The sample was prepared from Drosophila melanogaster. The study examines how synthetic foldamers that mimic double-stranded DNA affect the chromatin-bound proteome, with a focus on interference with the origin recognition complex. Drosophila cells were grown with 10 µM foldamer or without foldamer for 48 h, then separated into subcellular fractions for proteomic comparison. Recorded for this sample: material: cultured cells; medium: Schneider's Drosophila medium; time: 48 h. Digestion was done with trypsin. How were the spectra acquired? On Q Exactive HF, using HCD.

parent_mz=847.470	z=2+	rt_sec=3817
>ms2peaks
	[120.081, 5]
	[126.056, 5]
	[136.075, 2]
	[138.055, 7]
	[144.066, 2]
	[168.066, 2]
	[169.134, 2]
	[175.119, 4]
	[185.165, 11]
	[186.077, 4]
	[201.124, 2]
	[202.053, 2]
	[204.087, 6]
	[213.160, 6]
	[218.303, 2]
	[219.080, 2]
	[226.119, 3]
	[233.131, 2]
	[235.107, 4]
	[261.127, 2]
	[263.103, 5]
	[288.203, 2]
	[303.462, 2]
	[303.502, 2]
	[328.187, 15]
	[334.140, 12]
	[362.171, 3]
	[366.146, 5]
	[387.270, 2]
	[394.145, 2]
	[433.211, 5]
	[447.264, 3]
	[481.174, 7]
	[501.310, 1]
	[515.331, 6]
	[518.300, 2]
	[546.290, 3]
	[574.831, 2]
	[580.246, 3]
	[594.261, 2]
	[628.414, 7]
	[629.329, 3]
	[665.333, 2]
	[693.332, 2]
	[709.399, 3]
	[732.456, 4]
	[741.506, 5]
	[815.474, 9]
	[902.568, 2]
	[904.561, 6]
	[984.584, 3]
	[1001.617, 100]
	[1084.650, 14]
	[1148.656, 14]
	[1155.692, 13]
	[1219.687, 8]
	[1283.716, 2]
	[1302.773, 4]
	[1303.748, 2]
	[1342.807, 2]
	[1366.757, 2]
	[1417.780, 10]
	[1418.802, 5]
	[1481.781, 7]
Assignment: IVDFAM[Oxidation]PYLIQVLR
Chance of being right: 0.99
Modifications: oxidation on M6
Formula: C80H128N18O20S
Calculated monoisotopic mass: 1692.9273 Da
Explained intensity: 80%
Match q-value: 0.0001
Protein match: Clathrin heavy chain (Chc, P29742)
Location: 1592-1605
Protein's organism: Drosophila melanogaster
Observed mass: 1692.925 Da
Residues whose order the peaks leave open: I1-V2
Marked peaks: 120.081 = imm. F; 136.075 = imm. Y; 175.119 = y_1; 185.165 = a_2; 213.160 = b_2; 219.080 = internal-AM[Oxidation]; 235.107 = internal-DF-CO; 263.103 = internal-DF; 288.203 = y_2; 328.187 = b_3; 334.140 = internal-DFA; 362.171 = internal-VDF; 366.146 = internal-FAM[Oxidation]; 387.270 = y_3; 433.211 = internal-VDFA; 481.174 = internal-DFAM[Oxidation]; 501.310 = y_8²⁺; 515.331 = y_4; 518.300 = a_5; 546.290 = b_5; 574.831 = y_9²⁺; 628.414 = y_5; 629.329 = b_6-CH4SO; 665.333 = a_6; 693.332 = b_6; 741.506 = y_6; 815.474 = prec-CH4SO²⁺; 904.561 = y_7; 984.584 = y_8-NH3; 1001.617 = y_8; 1084.650 = y_9-CH4SO; 1148.656 = y_9; 1155.692 = y_10-CH4SO; 1219.687 = y_10; 1366.757 = y_11; 1417.780 = y_12-CH4SO; 1481.781 = y_12